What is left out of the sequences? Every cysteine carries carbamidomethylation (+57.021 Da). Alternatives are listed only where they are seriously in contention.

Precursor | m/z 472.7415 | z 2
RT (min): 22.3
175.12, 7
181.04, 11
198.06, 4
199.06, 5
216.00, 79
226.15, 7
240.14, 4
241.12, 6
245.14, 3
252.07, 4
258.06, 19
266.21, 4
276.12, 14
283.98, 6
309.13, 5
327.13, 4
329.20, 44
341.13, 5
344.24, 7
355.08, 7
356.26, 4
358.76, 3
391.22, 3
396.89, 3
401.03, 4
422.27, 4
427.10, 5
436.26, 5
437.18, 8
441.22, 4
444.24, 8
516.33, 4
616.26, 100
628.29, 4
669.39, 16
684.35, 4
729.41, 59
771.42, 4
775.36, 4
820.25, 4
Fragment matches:
mz,ion
198.06,b2-H2O
199.06,b2-NH3
216.00,b2
258.06,y2-H2O
276.12,y2
329.20,b3
391.22,y3
616.26,y5
669.39,b6
729.41,y6
Interpretation: SQLPQDEK
Match probability: 0.95
Close rivals: nothing close
PTMs: none; Chemical formula: C39H65N11O16; Theoretical neutral mass: 943.4611 Da; Mass error: +7.8 ppm; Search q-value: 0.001; Residues whose order the peaks leave open: S1-Q2, P4-Q5, E7-K8

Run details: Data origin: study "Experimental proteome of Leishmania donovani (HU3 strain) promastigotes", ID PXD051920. In terms of species, the sample is from Leishmania donovani. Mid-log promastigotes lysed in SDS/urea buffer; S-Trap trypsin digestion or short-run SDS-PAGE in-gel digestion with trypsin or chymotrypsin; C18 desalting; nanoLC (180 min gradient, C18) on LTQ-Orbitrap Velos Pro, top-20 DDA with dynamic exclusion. The sample: strain: HU3; material: promastigote cells; time: mid-logarithmic growth phase; medium: RPMI with 10% fetal bovine serum and hemin. Cleaved with trypsin. The instrument used was LTQ Orbitrap Velos. Low-resolution MS/MS; allow 0.5 m/z on fragment masses.